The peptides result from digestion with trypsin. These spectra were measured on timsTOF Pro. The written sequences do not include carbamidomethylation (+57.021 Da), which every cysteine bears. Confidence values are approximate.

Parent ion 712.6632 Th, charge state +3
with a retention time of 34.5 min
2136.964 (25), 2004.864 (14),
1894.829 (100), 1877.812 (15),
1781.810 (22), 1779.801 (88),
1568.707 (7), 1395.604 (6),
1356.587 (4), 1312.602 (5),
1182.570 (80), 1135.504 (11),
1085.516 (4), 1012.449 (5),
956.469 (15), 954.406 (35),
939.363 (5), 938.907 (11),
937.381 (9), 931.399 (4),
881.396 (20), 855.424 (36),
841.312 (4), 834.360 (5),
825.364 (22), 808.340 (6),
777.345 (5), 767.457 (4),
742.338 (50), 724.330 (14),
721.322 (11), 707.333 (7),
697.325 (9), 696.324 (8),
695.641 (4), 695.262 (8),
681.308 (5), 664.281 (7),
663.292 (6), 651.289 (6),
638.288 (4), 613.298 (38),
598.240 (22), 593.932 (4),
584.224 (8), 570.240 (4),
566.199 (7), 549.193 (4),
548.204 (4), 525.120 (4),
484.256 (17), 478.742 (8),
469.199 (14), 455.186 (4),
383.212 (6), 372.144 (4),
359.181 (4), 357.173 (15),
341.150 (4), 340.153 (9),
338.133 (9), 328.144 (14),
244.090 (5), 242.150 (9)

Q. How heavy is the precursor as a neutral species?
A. Subtract 1.00728 from the m/z and multiply the result by 3: 2134.968 Da.

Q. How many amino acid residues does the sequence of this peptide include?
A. Peptide length = 18 residues.

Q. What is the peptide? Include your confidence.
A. LQDPNQEEPETLEETAHR, 99%

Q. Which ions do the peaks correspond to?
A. y16 1894.829, y15 1779.801, y10 1182.570, y6 742.338, y5 613.298, y7 855.424, b8 954.406, b7 825.364, internal PNQEE 598.240, y15-H2O^2+ 881.396, y4 484.256, y16-NH3 1877.812, y8 956.469, b3 357.173, internal PNQE 469.199, internal PET 328.144, y6-H2O 724.330, y17-H2O 2004.864, y16-H2O^2+ 938.907, b8-NH3 937.381, b2 242.150, b6 696.324, y8^2+ 478.742, y13 1568.707, b7-NH3 808.340, y3 383.212, internal QD 244.090, internal QDPN 455.186, y9 1085.516